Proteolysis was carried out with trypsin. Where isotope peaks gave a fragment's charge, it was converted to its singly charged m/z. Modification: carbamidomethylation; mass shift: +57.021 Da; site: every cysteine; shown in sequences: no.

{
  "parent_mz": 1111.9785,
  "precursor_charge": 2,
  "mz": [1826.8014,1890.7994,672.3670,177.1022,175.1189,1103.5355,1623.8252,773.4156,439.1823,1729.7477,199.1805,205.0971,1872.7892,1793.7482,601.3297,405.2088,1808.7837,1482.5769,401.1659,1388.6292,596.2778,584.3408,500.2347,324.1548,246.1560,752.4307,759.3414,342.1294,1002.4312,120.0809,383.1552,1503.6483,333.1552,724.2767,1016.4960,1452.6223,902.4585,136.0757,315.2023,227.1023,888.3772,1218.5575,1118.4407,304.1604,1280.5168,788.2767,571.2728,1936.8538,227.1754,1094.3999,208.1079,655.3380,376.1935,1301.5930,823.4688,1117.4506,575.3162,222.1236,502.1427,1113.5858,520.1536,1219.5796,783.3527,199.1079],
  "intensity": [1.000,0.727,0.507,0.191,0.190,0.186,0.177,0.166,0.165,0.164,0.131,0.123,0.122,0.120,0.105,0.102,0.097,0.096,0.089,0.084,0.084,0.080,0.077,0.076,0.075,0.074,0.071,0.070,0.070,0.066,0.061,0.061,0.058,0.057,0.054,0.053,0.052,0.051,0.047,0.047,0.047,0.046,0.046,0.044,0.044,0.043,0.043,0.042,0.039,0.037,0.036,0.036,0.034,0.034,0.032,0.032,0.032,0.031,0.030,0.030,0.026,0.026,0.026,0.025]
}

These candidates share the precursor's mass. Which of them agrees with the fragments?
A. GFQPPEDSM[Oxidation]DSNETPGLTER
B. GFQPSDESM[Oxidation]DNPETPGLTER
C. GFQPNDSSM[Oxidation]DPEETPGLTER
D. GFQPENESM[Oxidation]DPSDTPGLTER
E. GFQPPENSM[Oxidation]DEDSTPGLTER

A.

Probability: 99%
Labelled peaks: 1826.8014 = y17-CH4SO, 1890.7994 = y17, 672.3670 = y6, 177.1022 = a2, 175.1189 = y1, 1103.5355 = y10, 773.4156 = y7, 439.1823 = int. PPED, 1729.7477 = y16-CH4SO, 205.0971 = b2, 1872.7892 = y17-H2O, 1793.7482 = y16, 405.2088 = y3, 1388.6292 = y13-CH4SO, 324.1548 = int. PPE, 342.1294 = int. PED, 120.0809 = imm(F), 1503.6483 = y14-CH4SO, 333.1552 = b3, 1016.4960 = y9, 1452.6223 = y13, 902.4585 = y8, 227.1023 = int. PE, 888.3772 = y16-H2O²⁺, 1218.5575 = y11, 304.1604 = y2, 655.3380 = y6-NH3, 1301.5930 = y12-CH4SO, 575.3162 = y5, 199.1079 = int. TP